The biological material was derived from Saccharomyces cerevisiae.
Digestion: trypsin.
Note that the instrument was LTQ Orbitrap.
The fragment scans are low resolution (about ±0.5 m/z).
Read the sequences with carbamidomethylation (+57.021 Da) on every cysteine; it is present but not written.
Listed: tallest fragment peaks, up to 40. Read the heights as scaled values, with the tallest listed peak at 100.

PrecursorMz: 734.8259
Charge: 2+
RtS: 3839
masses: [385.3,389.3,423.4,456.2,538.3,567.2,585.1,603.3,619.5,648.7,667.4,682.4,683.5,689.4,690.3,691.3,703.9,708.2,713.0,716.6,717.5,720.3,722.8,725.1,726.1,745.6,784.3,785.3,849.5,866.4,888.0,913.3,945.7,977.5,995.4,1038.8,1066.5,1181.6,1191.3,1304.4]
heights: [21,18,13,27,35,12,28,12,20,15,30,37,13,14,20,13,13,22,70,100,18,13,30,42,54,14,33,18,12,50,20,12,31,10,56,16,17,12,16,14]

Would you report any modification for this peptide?
Nope.

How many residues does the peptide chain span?
13 residues in total.

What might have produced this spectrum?
1. EGTDAEQAEDYLK - secure

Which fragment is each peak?
| m/z | ion |
|---|---|
| 423.4 | y3 +YLK |
| 538.3 | y4 +D |
| 667.4 | y5 +E |
| 866.4 | y7 +QA |
| 995.4 | y8 +E |
| 1066.5 | y9 +A |
| 1181.6 | y10 +D |
| 603.3 | b6 |
| 720.3 | y6-H2O |
| 977.5 | y8-H2O |
| 456.2 | b5-H2O |
| 585.1 | b6-H2O |
| 784.3 | b8-H2O |
| 913.3 | b9-H2O |
| 726.1 | precursor-H2O++ |

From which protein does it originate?
Uncharacterized protein YDR239C (YDR239C, Q03780), residues 661 to 673.

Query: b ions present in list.
b6.

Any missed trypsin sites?
No missed cleavages.